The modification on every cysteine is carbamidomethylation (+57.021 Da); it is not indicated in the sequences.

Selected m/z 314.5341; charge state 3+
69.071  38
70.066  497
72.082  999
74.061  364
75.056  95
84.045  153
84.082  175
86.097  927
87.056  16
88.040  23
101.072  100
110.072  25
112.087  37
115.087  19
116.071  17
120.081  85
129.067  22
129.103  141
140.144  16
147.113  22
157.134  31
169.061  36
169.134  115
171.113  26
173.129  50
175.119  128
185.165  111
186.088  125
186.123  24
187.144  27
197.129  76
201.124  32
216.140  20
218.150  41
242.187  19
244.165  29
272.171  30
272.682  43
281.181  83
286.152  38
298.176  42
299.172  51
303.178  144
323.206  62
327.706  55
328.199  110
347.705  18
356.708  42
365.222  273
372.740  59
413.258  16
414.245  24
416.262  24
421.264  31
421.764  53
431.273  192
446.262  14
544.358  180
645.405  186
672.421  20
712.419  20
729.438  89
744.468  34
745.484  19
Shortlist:
1. VIGQIKQR	high
Cleavages seen: 7 of 7
Assignments:
69.071  38 <?>
70.066  497 <?>
72.082  999 <immonium V>
74.061  364 <?>
75.056  95 <?>
84.045  153 <immonium Q-NH3>
84.082  175 <immonium K-NH3>
86.097  927 <immonium L/I>
87.056  16 <?>
88.040  23 <?>
101.072  100 <immonium Q>
110.072  25 <?>
112.087  37 <immonium R-NH3>
115.087  19 <?>
116.071  17 <?>
120.081  85 <?>
129.067  22 <?>
129.103  141 <?>
140.144  16 <?>
147.113  22 <?>
157.134  31 <?>
169.061  36 <?>
169.134  115 <?>
171.113  26 <int IG>
173.129  50 <?>
175.119  128 <y1>
185.165  111 <a2>
186.088  125 <int GQ>
186.123  24 <?>
187.144  27 <?>
197.129  76 <?>
201.124  32 <?>
216.140  20 <y3^2>
218.150  41 <?>
242.187  19 <a3>
244.165  29 <?>
272.171  30 <?>
272.682  43 <y4^2>
281.181  83 <?>
286.152  38 <y2-NH3>
298.176  42 <?>
299.172  51 <int IGQ>
303.178  144 <y2>
323.206  62 <?>
327.706  55 <?>
328.199  110 <y5-NH3^2>
347.705  18 <?>
356.708  42 <y6-NH3^2>
365.222  273 <y6^2>
372.740  59 <?>
413.258  16 <?>
414.245  24 <y3-NH3>
416.262  24 <?>
421.264  31 <?>
421.764  53 <y7^2>
431.273  192 <y3>
446.262  14 <?>
544.358  180 <y4>
645.405  186 <?>
672.421  20 <y5>
712.419  20 <?>
729.438  89 <y6>
744.468  34 <?>
745.484  19 <?>

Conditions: Enzyme used for proteolysis: trypsin. The spectra come from Q Exactive HF, and fragmentation was by HCD.